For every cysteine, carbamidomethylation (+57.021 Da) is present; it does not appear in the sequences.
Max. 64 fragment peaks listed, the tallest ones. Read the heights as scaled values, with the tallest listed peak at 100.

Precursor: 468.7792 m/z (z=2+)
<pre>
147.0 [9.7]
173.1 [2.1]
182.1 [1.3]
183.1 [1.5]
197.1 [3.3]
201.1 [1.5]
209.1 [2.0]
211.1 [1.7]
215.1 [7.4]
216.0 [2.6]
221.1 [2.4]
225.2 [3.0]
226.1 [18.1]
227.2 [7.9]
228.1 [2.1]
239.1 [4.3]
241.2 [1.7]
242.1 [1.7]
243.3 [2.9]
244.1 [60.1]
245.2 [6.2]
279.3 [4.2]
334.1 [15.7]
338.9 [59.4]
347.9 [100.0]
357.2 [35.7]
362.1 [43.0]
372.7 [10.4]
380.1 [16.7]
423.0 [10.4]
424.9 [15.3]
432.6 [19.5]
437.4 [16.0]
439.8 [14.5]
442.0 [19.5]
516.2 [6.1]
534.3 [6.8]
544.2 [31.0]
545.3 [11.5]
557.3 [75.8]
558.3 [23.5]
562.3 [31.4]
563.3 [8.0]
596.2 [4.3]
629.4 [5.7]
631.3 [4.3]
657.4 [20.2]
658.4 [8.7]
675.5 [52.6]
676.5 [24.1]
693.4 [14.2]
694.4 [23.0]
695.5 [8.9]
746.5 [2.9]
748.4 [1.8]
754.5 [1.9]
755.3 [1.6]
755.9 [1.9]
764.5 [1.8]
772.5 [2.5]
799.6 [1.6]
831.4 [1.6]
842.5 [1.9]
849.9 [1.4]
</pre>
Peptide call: EIHTVLPK (highly likely, 95%)
Chemical formula: C43H73N11O12
Intensity explained: 54%
Bond coverage: 5 of 7
Neutral mass: 935.544 Da
Order not shown by the fragments: E1-I2, T4-V5
Assigned peaks: y1+ at 147.0, a2+ at 215.1, b2-H2O+ at 225.2, y2-H2O+ at 226.1, y2+ at 244.1, y5++ at 279.3, y6++ at 347.9, y3+ at 357.2, b3-H2O+ at 362.1, b3+ at 380.1, y5+ at 557.3, y5+ 13C at 558.3, b5-H2O+ at 562.3, b5-H2O+ 13C at 563.3, b6+ at 693.4, y6+ at 694.4, y6+ 13C at 695.5, b7-H2O+ at 772.5

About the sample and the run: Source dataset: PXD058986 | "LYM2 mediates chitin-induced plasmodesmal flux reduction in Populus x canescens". The sample comes from Populus tremula x Populus alba. Recorded for this sample: strain: INRA 717-1B4; material: leaf; extract: chitin bead affinity pull-down, SDS-PAGE gel slice in-gel tryptic digest. Protein digestion was performed with trypsin. For these measurements the instrument was LTQ Orbitrap Velos. Fragment masses are of low resolution, good to about 0.5 m/z.